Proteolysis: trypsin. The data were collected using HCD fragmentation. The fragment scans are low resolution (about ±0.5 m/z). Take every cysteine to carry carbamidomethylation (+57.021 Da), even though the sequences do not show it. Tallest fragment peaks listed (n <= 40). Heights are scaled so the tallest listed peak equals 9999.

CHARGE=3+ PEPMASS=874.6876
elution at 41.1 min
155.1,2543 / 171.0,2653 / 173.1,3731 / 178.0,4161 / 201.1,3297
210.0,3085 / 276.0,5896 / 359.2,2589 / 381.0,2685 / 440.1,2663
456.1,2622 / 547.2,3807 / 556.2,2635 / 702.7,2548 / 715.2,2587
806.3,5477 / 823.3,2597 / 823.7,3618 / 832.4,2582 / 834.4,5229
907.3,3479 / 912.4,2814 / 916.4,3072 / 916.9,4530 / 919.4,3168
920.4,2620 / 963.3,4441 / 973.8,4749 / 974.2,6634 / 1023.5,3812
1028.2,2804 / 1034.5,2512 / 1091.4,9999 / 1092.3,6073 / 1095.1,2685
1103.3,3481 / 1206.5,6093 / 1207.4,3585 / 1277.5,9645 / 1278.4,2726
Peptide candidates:
1. LSTDCVDADGSSHADGAEWTRDPC | 99%
PTMs: only the fixed ones
Calculated monoisotopic mass: 2621.0395 Da
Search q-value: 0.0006
Observed mass: 2621.041 Da
Specificity: one end was not made by the enzyme
Annotation:
1091.4  y9
1277.5  y11
974.2  y18²⁺
1206.5  y10
1092.3  y9 13C
276.0  y2
834.4  y6
963.3  y7
1023.5  y19²⁺
547.2  y4
173.1  a2
823.7  y15²⁺
1207.4  y10 13C
1103.3  y20²⁺
201.1  b2
916.4  y17²⁺
1278.4  y11 13C
1034.5  y8